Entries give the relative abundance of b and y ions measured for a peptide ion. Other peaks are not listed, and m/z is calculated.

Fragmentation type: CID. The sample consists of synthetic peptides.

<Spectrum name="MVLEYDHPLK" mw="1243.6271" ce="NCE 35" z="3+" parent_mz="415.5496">
<mz>147.113 179.128 231.116 260.197 305.171 344.200 357.250 444.700 451.224 473.243 493.226 494.309 507.766 549.768 557.301 609.336 751.333 772.399 888.392 901.441 985.445</mz>
<RelativeIntensity>9 1 11 5 2 9 6 2 8 5 4 3 100 6 39 1 1 4 1 2 1</RelativeIntensity>
<ion>"y1+" "y3++" "b2+" "y2+" "y5++" "b3+" "y3+" "b7++" "y7++" "b4+" "b8++" "y4+" "y8++" "b9++" "y9++" "y5+" "b6+" "y6+" "b7+" "y7+" "b8+"</ion>
</Spectrum>

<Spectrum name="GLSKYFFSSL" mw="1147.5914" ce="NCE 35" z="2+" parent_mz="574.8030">
<mz>171.113 219.134 258.145 275.155 306.166 386.240 422.224 453.234 465.740 489.750 509.256 546.292 549.303 600.303 696.372 763.366 843.440 891.461 930.472 978.493 1017.504 1091.577</mz>
<RelativeIntensity>4 30 4 1 29 11 3 72 5 10 26 6 21 21 100 19 81 10 59 63 32 1</RelativeIntensity>
<ion>"b2+" "y2+" "b3+" "b5++" "y3+" "b4+" "b7++" "y4+" "b8++" "y8++" "b9++" "y9++" "b5+" "y5+" "b6+" "y6+" "b7+" "y7+" "b8+" "y8+" "b9+" "y9+"</ion>
</Spectrum>

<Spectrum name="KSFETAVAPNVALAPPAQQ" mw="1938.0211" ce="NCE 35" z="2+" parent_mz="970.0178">
<mz>275.135 346.172 363.203 443.225 466.248 492.245 523.269 540.278 593.293 608.322 611.315 664.330 700.383 724.399 748.909 763.398 795.436 797.435 834.436 894.504 896.983 931.488 1008.547 1045.531 1105.600 1144.600 1176.637 1215.637 1275.706 1328.721 1346.743 1399.758 1447.790 1496.811 1576.833 1593.864 1664.901 1723.901 1792.959 1810.933</mz>
<RelativeIntensity>1 1 1 2 1 1 6 83 1 1 11 3 1 3 1 23 5 5 30 1 18 1 1 1 27 9 22 5 2 17 1 100 1 2 1 1 2 1 1 1</RelativeIntensity>
<ion>"y2+" "y3+" "b3+" "y4+" "b9++" "b4+" "b10++" "y5+" "b5+" "b12++" "y6+" "b6+" "b14++" "y7+" "b15++" "b7+" "y8+" "b16++" "b8+" "y9+" "b18++" "b9+" "y10+" "b10+" "y11+" "b11+" "y12+" "b12+" "y13+" "b13+" "y14+" "b14+" "y15+" "b15+" "y16+" "b16+" "b17+" "y17+" "b18+" "y18+"</ion>
</Spectrum>

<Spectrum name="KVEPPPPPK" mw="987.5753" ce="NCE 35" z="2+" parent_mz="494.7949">
<mz>147.113 219.639 228.171 244.166 268.166 276.163 316.692 324.689 341.218 357.213 373.216 381.213 421.742 430.747 438.271 454.266 535.324 551.319 632.377 648.372 745.424 761.419 842.477 860.488</mz>
<RelativeIntensity>1 1 7 9 2 6 6 13 16 34 6 1 3 1 21 5 9 6 100 9 10 43 1 56</RelativeIntensity>
<ion>"y1+" "y4++" "b2+" "y2+" "y5++" "b5++" "y6++" "b6++" "y3+" "b3+" "b7++" "y7++" "b8++" "y8++" "y4+" "b4+" "y5+" "b5+" "y6+" "b6+" "b7+" "y7+" "b8+" "y8+"</ion>
</Spectrum>

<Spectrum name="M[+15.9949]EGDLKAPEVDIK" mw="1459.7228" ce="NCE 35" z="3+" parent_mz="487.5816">
<mz>147.113 188.116 237.650 260.197 277.085 302.171 334.107 345.660 350.697 375.224 381.179 386.216 429.705 449.134 450.263 474.292 494.226 506.806 543.760 562.218 564.319 592.830 601.274 603.335 657.351 657.816 690.313 700.388 761.350 771.425 858.403 899.520 987.445 1012.604 1086.514 1127.631 1184.652 1201.541</mz>
<RelativeIntensity>3 1 1 58 7 1 1 2 15 7 6 10 3 32 18 4 1 71 2 6 3 37 100 6 9 9 20 19 9 11 1 1 1 1 1 1 1 1</RelativeIntensity>
<ion>"y1+" "y3++" "y4++" "y2+" "b2+" "y5++" "b3+" "b6++" "y6++" "y3+" "b7++" "y7++" "b8++" "b4+" "y8++" "y4+" "b9++" "y9++" "b10++" "b5+" "y10++" "y11++" "b11++" "y5+" "y12++" "b12++" "b6+" "y6+" "b7+" "y7+" "b8+" "y8+" "b9+" "y9+" "b10+" "y10+" "y11+" "b11+"</ion>
</Spectrum>

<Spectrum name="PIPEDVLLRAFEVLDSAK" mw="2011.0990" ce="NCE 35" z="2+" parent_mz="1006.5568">
<mz>305.182 420.209 437.239 490.258 517.306 533.293 552.266 568.309 626.358 632.361 651.335 681.393 690.880 730.927 740.414 761.404 764.419 788.441 854.469 877.503 897.985 901.488 908.472 933.504 958.030 979.509 1033.604 1104.641 1135.611 1248.695 1251.710 1361.779 1380.752 1460.847 1479.821 1575.874 1592.905 1704.917 1707.932 1794.964 1801.969 1866.001</mz>
<RelativeIntensity>4 4 2 3 2 7 3 1 1 9 3 2 5 10 4 5 4 7 5 5 2 100 4 6 6 8 5 5 5 4 7 4 13 7 10 2 9 1 18 2 5 3</RelativeIntensity>
<ion>"y3+" "y4+" "b4+" "y9++" "b9++" "y5+" "b5+" "y10++" "b11++" "y6+" "b6+" "y12++" "b12++" "y13++" "b13++" "y7+" "b7+" "y14++" "b15++" "b8+" "b16++" "y16++" "y8+" "b17++" "y17++" "y9+" "b9+" "b10+" "y10+" "y11+" "b11+" "y12+" "b12+" "y13+" "b13+" "y14+" "b14+" "y15+" "b15+" "b16+" "y16+" "b17+"</ion>
</Spectrum>

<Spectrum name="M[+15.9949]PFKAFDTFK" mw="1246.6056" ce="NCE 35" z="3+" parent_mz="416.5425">
<mz>147.113 198.118 245.095 294.181 296.152 329.166 364.684 369.686 392.164 395.229 427.199 428.732 477.723 502.266 510.256 520.259 550.792 551.257 591.296 657.324 728.361 738.364 853.391 856.456 954.439</mz>
<RelativeIntensity>1 1 1 1 1 1 1 2 1 100 1 4 1 6 4 1 19 15 1 1 1 1 1 1 1</RelativeIntensity>
<ion>"y1+" "y3++" "b2+" "y2+" "b5++" "y5++" "y6++" "b6++" "b3+" "y3+" "b7++" "y7++" "b8++" "y8++" "y4+" "b4+" "y9++" "b9++" "b5+" "y5+" "y6+" "b6+" "b7+" "y7+" "b8+"</ion>
</Spectrum>

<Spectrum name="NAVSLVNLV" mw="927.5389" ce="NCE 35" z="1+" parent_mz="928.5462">
<mz>285.156 345.213 372.188 444.282 485.272 557.366 584.340 644.398 698.383 743.466 811.467 814.503</mz>
<RelativeIntensity>1 1 1 1 6 2 19 6 9 3 100 1</RelativeIntensity>
<ion>"b3+" "y3+" "b4+" "y4+" "b5+" "y5+" "b6+" "y6+" "b7+" "y7+" "b8+" "y8+"</ion>
</Spectrum>

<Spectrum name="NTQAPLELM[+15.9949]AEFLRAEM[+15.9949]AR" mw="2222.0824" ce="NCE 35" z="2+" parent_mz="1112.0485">
<mz>344.156 393.191 415.194 512.246 522.234 593.271 605.306 625.330 735.366 749.372 754.373 815.917 851.435 856.429 862.456 867.457 904.955 940.474 989.474 1004.503 1009.525 1014.492 1055.027 1085.530 1138.567 1209.604 1214.572 1356.640 1469.724 1474.725 1630.826 1701.863 1711.851 1830.906 1879.940 1977.941</mz>
<RelativeIntensity>12 23 14 5 9 20 17 18 44 11 48 21 20 6 8 36 52 62 43 88 95 69 100 44 9 25 24 7 26 9 22 9 8 56 1 7</RelativeIntensity>
<ion>"b3+" "y3+" "b4+" "b5+" "y4+" "y5+" "y10++" "b6+" "y12++" "y6+" "b7+" "b14++" "b15++" "y14++" "y7+" "b8+" "y15++" "y16++" "b17++" "y17++" "y8+" "b9+" "y18++" "b10+" "y9+" "y10+" "b11+" "y11+" "y12+" "b13+" "b14+" "b15+" "y14+" "b16+" "y16+" "b17+"</ion>
</Spectrum>